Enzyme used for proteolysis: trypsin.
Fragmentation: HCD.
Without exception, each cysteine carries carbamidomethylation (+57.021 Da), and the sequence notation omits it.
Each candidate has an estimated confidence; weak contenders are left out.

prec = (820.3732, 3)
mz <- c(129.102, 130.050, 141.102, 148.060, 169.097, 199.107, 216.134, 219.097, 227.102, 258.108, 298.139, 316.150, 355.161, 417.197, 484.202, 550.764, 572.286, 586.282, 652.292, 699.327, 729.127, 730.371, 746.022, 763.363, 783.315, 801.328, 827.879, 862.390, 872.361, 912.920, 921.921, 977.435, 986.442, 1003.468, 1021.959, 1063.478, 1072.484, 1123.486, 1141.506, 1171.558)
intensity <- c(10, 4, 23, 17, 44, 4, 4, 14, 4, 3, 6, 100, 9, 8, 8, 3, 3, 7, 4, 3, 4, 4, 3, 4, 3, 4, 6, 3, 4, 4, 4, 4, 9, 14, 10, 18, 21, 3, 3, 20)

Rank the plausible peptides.
SKEGKEAGSEPAPEQESTEATPAE
ID confidence: 0.99

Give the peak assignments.
316.150  y3
169.097  int. PA
141.102  int. PA-28
1072.484  b21(2+)
1171.558  b12
1063.478  b21-18(2+)
148.060  y1
219.097  y2
1003.468  b10
1021.959  b20(2+)
986.442  b19(2+)
355.161  int. PEQ
417.197  y4
484.202  int. PEQE
586.282  b12(2+)
827.879  b16(2+)
298.139  y3-18
977.435  b19-18(2+)
227.102  int. EP
216.134  b2
921.921  b18(2+)
199.107  b2-17
730.371  b7
912.920  b18-18(2+)
763.363  b15(2+)
652.292  int. PAPEQE
130.050  y1-18
699.327  b14(2+)
550.764  b11(2+)
862.390  b17-18(2+)
258.108  int. EQ

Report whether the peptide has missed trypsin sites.
Yes, 2: after K2 and K5.

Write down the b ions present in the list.
b2, b7, b10, b11, b12, b14, b15, b16, b18, b19, b20 and b21.

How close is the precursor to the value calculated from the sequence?
Calculated m/z 820.3734 implies an error of -0.2 ppm.

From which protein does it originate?
Pre-mRNA 3'-end-processing factor FIP1 (FIP1L1, Q6UN15), residues 571 to 594.